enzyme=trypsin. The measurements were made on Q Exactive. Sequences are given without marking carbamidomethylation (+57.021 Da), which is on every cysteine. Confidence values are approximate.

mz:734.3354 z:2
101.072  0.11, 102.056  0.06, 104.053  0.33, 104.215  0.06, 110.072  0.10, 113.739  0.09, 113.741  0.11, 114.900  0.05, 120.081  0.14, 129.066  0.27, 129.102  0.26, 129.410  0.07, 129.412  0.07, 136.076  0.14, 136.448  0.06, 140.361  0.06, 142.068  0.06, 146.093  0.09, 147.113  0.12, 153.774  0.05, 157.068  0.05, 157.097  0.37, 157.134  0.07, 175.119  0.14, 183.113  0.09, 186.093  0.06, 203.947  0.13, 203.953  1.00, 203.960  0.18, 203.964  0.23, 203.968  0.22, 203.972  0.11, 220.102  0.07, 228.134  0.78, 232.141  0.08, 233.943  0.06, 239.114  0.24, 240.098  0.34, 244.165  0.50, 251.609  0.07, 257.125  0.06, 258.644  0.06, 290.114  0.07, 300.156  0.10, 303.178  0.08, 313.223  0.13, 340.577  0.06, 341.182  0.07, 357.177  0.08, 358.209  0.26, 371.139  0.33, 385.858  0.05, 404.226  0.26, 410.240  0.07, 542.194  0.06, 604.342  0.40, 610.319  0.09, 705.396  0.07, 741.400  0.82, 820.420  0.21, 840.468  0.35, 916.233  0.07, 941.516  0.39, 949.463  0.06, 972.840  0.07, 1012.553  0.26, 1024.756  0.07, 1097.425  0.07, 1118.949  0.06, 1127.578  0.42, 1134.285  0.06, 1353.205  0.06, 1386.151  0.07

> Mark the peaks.
147.113: y1 | 244.165: y2 | 358.209: y3 | 705.396: y6 | 820.420: y7 | 949.463: y8 | 257.125: b2 | 129.102: y1-H2O | 341.182: y3-NH3 | 239.114: b2-H2O | 240.098: b2-NH3 | 371.139: b3-NH3 | 101.072: a1 | 102.056: immonium E | 104.053: immonium M | 136.076: immonium Y

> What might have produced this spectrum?
QQMMEDYAINPK
Confidence: 99%
Likely interfering peptide: VGALDATVHTVTAGR, charge 2, m/z 734.40; its peaks: 157.097: b2 | 175.119: y1 | 228.134: b3 | 232.141: y2 | 303.178: y3 | 404.226: y4 | 604.342: y6 | 741.400: y7 | 840.468: y8 | 941.516: y9 | 1012.553: y10 | 1127.578: y11